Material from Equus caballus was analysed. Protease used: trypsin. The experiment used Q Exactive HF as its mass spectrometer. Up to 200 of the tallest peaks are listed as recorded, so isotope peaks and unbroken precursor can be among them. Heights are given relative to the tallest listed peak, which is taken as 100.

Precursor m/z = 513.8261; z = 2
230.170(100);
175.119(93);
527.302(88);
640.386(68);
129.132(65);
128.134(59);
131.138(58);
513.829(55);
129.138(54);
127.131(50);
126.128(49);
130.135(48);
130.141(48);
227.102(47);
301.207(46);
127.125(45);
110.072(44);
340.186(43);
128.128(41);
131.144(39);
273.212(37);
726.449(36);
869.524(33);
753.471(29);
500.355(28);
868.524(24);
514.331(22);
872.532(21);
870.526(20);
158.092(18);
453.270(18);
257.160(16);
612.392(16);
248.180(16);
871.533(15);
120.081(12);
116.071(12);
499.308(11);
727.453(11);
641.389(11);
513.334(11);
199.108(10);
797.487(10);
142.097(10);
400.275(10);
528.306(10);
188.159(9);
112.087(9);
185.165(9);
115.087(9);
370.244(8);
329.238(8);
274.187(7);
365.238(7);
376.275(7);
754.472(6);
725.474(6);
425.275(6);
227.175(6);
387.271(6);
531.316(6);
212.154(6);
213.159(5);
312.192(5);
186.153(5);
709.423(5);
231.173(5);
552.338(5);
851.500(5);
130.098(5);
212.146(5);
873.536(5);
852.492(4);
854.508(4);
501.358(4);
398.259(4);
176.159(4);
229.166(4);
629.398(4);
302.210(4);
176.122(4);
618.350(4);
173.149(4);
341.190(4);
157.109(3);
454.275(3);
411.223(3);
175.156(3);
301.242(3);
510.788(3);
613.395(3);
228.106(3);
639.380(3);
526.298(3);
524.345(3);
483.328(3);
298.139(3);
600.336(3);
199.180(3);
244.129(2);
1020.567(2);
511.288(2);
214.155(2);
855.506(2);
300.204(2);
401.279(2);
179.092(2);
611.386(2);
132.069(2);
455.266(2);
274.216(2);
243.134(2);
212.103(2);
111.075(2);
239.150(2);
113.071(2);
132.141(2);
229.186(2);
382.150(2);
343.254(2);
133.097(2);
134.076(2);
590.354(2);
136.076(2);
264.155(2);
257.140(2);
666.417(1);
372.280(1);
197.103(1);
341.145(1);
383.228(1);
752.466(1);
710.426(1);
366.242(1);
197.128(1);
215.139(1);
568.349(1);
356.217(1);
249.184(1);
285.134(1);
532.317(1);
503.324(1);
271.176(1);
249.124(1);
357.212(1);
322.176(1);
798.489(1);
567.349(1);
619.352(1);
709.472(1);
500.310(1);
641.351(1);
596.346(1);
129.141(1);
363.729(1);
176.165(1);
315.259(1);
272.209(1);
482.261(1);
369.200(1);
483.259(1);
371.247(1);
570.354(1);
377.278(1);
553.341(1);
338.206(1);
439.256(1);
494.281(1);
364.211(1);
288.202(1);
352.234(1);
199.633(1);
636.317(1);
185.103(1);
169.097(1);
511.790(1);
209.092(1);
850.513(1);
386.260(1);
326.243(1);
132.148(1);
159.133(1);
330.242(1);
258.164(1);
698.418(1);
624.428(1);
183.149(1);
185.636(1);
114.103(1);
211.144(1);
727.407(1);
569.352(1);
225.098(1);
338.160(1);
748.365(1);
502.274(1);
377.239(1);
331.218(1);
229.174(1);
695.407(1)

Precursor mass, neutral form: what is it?
1025.638 Da, from (m/z − 1.00728) × 2.

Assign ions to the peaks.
[(175.119, "y1 +R"), (274.187, "y2 +V"), (387.271, "y3 +L"), (500.355, "y4 +I"), (629.398, "y5 +E"), (726.449, "y6 +P"), (363.729, "y6 2+"), (301.207, "b1 +[+229.1629]-A"), (398.259, "b2 +P"), (527.302, "b3 +E"), (640.386, "b4 +I"), (753.471, "b5 +L"), (157.109, "y1-H2O"), (158.092, "y1-NH3"), (257.160, "y2-NH3"), (370.244, "y3-NH3"), (483.328, "y4-NH3"), (611.386, "y5-H2O"), (709.423, "y6-NH3"), (273.212, "a1"), (499.308, "a3"), (612.392, "a4"), (725.474, "a5"), (513.829, "parent 2+"), (185.165, "internal-LV-CO"), (199.108, "internal-PE-CO"), (199.180, "internal-IL-CO"), (209.092, "internal-PE-H2O"), (213.159, "internal-LV"), (215.139, "internal-EI-CO"), (227.102, "internal-PE"), (227.175, "internal-IL"), (243.134, "internal-EI"), (322.176, "internal-PEI-H2O"), (326.243, "internal-ILV"), (338.206, "internal-EIL-H2O"), (340.186, "internal-PEI"), (356.217, "internal-EIL"), (453.270, "internal-PEIL"), (552.338, "internal-PEILV"), (112.087, "Imm-R-NH3"), (230.170, "intact tag"), (126.128, "reporter"), (127.125, "reporter"), (127.131, "reporter"), (128.128, "reporter"), (128.134, "reporter"), (129.132, "reporter"), (129.138, "reporter"), (129.141, "reporter"), (130.135, "reporter"), (130.141, "reporter"), (131.138, "reporter"), (131.144, "reporter"), (132.141, "reporter M+1"), (132.148, "reporter M+1"), (176.122, "y1 M+1"), (228.106, "internal-PE M+1"), (231.173, "intact tag M+1"), (258.164, "y2-NH3 M+1"), (274.216, "a1 M+1"), (302.210, "b1 M+1"), (341.190, "internal-PEI M+1"), (371.247, "y3-NH3 M+1"), (454.275, "internal-PEIL M+1"), (500.310, "a3 M+1"), (501.358, "y4 M+1"), (514.331, "parent 2+ M+1"), (528.306, "b3 M+1"), (553.341, "internal-PEILV M+1"), (613.395, "a4 M+1"), (641.389, "b4 M+1"), (710.426, "y6-NH3 M+1"), (727.453, "y6 M+1"), (754.472, "b5 M+1")]

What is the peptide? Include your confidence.
[+229.1629]-APEILVR [0.99]

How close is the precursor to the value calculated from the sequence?
The calculated m/z comes out at 513.8291, for an error of -5.8 ppm.

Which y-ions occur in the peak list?
y1, y2, y3, y4, y5 and y6.